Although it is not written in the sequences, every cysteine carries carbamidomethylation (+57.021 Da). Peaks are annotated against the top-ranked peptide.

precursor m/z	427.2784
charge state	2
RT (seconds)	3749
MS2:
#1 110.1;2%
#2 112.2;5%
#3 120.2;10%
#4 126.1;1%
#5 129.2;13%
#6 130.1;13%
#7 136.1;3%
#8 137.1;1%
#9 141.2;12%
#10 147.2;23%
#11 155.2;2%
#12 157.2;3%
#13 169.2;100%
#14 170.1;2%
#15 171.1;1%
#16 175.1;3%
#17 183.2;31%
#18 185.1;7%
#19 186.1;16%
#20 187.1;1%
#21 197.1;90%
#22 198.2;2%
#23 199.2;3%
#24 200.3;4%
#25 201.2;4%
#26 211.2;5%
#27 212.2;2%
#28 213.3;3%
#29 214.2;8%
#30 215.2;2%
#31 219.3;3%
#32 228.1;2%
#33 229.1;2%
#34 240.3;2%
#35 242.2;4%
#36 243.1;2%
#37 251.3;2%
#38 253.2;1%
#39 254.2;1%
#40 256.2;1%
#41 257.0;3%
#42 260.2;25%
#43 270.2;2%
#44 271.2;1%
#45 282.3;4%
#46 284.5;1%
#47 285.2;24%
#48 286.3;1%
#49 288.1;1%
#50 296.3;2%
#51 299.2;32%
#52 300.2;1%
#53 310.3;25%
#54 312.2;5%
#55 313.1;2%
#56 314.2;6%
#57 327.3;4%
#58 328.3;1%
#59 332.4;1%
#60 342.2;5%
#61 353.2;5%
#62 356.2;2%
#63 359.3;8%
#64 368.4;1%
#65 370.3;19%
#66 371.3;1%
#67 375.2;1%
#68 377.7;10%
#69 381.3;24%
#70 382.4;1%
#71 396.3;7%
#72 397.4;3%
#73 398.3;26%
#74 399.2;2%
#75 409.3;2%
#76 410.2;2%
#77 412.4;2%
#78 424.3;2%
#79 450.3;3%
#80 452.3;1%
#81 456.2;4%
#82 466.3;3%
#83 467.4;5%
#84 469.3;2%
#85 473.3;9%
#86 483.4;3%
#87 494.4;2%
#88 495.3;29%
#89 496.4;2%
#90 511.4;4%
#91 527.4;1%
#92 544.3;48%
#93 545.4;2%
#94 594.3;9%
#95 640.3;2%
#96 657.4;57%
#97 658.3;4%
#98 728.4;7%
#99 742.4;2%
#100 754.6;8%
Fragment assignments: y1 at 147.2, y2 at 260.2, y3 at 359.3, y4 at 473.3, y5 at 544.3, y6 at 657.4, y7 at 728.4, b2 at 197.1, b3 at 310.3, b4 at 381.3, b5 at 495.3, b6 at 594.3, y1-NH3 at 130.1, y2-H2O at 242.2, y3-NH3 at 342.2, a2 at 169.2, a3 at 282.3, b4 13C at 382.4, b5 13C at 496.4, y5 13C at 545.4, y6 13C at 658.3
Candidates:
1. (+26)-VAIANVLK: 0.90
Monoisotopic mass: 852.5433 Da
Precursor mass error: -1.2 ppm
Matched intensity: 57%
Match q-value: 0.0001
Observed mass: 852.542 Da

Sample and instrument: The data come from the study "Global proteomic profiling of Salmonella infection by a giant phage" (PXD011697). Taxon: Salmonella phage SPN3US. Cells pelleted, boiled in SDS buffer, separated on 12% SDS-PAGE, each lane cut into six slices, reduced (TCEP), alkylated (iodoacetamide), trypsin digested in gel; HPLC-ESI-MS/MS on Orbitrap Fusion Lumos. Experimental condition: material: cells; medium: M9CA medium with glucose. The peptides come from proteins digested with trypsin. Instrument: Orbitrap Fusion Lumos. Fragment masses are of low resolution, good to about 0.5 m/z.